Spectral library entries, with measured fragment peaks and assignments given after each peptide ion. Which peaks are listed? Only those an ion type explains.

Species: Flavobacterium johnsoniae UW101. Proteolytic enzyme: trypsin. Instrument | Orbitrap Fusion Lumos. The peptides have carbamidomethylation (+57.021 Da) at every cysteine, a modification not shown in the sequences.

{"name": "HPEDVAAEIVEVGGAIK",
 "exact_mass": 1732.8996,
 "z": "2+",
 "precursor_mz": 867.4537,
 "masses": [147.112, 199.107, 214.118, 227.102, 229.117, 235.118, 260.196, 272.123, 285.154, 331.232, 342.128, 346.149, 385.206, 388.254, 441.196, 445.275, 461.175, 472.724, 479.186, 481.730, 512.232, 522.259, 531.264, 544.342, 560.244, 583.269, 631.280, 649.291, 673.383, 702.315, 720.327, 772.451, 831.356, 849.367, 858.444, 885.534, 944.439, 962.449, 1014.575, 1043.506, 1061.516, 1085.608, 1156.645, 1172.547, 1190.558, 1255.714, 1370.738, 1371.743, 1385.657, 1456.683, 1499.774, 1596.835],
 "heights": [302, 133, 78, 163, 119, 999, 280, 72, 106, 77, 612, 549, 79, 215, 164, 478, 183, 73, 74, 123, 111, 119, 79, 323, 71, 85, 101, 93, 235, 75, 89, 206, 430, 524, 349, 147, 457, 402, 160, 215, 147, 186, 263, 393, 178, 70, 113, 114, 84, 95, 98, 70],
 "assignment": ["y1", "internal PE-CO", "internal VGG", "internal PE", "internal VE", "b2", "y2", "internal AAE", "internal VGGA", "y3", "internal PED", "b3-H2O", "internal AAEI", "y4", "internal PEDV", "y5", "b4-H2O", "b9-H2O 2+", "b4", "b9 2+", "internal PEDVA", "b10-H2O 2+", "b10 2+", "y6", "b5-H2O", "internal PEDVAA", "b6-H2O", "b6", "y7", "b7-H2O", "b7", "y8", "b8-H2O", "b8", "precursor-H2O 2+", "y9", "b9-H2O", "b9", "y10", "b10-H2O", "b10", "y11", "y12", "b11-H2O", "b11", "y13", "y14", "y14 M+1", "b14-H2O", "b15-H2O", "y15", "y16"]}
How sure: 99%

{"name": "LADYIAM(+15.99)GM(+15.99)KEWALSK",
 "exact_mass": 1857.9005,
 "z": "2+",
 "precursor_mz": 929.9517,
 "masses": [157.133, 159.091, 185.127, 216.133, 234.144, 300.154, 347.228, 350.133, 392.179, 418.264, 435.222, 463.216, 604.342, 733.383, 1001.537, 1065.535, 1148.564, 1219.607, 1283.603, 1284.610],
 "heights": [124, 83, 248, 80, 447, 999, 161, 162, 114, 154, 585, 325, 169, 109, 122, 96, 121, 261, 55, 76],
 "assignment": ["a2", "immonium W", "b2", "y2-H2O", "y2", "b3", "y3", "internal ADY", "internal DYI", "y4", "a4", "b4", "y5", "y6", "y9-CH4SO", "y9", "y10-CH4SO", "y11-CH4SO", "y11", "y11 M+1"]}
How sure: 99%

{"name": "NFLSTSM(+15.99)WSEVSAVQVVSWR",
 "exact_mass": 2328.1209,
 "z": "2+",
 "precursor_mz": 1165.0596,
 "masses": [159.090, 175.118, 201.122, 228.133, 234.122, 235.073, 245.091, 246.122, 262.117, 274.117, 306.125, 327.201, 334.120, 344.168, 357.190, 358.174, 361.196, 375.201, 386.201, 421.152, 423.153, 431.201, 444.221, 448.228, 462.232, 530.270, 547.296, 646.363, 756.411, 757.396, 774.420, 779.334, 873.488, 944.525, 1014.537, 1031.556, 1130.623, 1241.655, 1259.664, 1328.686, 1346.695, 1514.770, 1515.754, 1532.772, 1615.808, 1679.813, 1680.806, 1702.839, 1766.833, 1803.883, 1890.915],
 "heights": [54, 237, 44, 68, 678, 71, 35, 43, 472, 60, 53, 33, 53, 33, 91, 95, 121, 449, 41, 57, 35, 53, 82, 509, 70, 41, 342, 237, 49, 68, 474, 31, 286, 348, 43, 999, 532, 61, 428, 81, 867, 41, 101, 529, 192, 35, 46, 218, 56, 119, 166],
 "assignment": ["immonium W", "y1", "internal LS", "internal VQ", "a2", "internal SM(+15.99)", "b2-NH3", "internal WS-CO", "b2", "internal WS", "internal M(+15.99)W-CO", "internal VQV", "internal M(+15.99)W", "y2-NH3", "b3-H2O", "b3-NH3", "y2", "b3", "internal SAVQ", "internal SM(+15.99)W", "internal STSM(+15.99)", "y3-NH3", "b4-H2O", "y3", "b4", "y4-NH3", "y4", "y5", "y6-H2O", "y6-NH3", "y6", "b7-H2O", "y7", "y8", "y9-NH3", "y9", "y10", "y11-H2O", "y11", "y12-H2O", "y12", "y13-H2O", "y13-NH3", "y13", "y14-CH4SO", "y14", "y14 M+1", "y15-CH4SO", "y15", "y16-CH4SO", "y17-CH4SO"]}
How sure: 99%

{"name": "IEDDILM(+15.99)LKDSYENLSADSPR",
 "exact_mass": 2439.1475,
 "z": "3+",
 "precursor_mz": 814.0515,
 "masses": [175.118, 200.138, 215.138, 228.133, 229.117, 233.130, 243.133, 245.074, 255.144, 261.126, 272.171, 342.090, 344.143, 359.202, 360.105, 473.185, 474.227, 545.265, 632.297, 745.380, 859.422, 871.394, 988.465, 1151.519, 1238.561, 1353.587, 1481.677],
 "heights": [282, 231, 594, 197, 105, 112, 407, 97, 175, 171, 161, 130, 212, 805, 109, 250, 168, 375, 999, 421, 379, 123, 330, 111, 312, 402, 243],
 "assignment": ["y1", "internal NL-CO", "a2", "internal NL", "internal DI", "internal LM(+15.99)-CO", "b2", "internal ED", "y2-NH3", "internal LM(+15.99)", "y2", "internal EDD-H2O", "internal DDI", "y3", "internal EDD", "b4", "y4", "y5", "y6", "y7", "y8", "y15 2+", "y9", "y10", "y11", "y12", "y13"]}
How sure: 99%